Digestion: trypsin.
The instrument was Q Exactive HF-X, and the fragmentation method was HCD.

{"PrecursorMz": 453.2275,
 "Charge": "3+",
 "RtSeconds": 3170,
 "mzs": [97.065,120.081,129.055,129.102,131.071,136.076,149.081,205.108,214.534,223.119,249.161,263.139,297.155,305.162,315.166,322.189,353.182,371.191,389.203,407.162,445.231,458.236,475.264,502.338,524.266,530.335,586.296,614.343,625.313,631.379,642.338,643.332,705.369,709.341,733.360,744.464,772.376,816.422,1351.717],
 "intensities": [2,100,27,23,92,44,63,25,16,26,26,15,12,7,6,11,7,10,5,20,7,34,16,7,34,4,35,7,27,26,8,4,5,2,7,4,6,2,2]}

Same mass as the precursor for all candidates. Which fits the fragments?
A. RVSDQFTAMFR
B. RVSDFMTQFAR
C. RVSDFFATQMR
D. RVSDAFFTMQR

Answer: A

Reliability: 99%
Ion assignments:
120.081 → imm. F
305.162 → y_2-NH3
322.189 → y_2
458.236 → b_4
524.266 → y_4
586.296 → b_5
625.313 → y_5
705.369 → a_6
733.360 → b_6
772.376 → y_6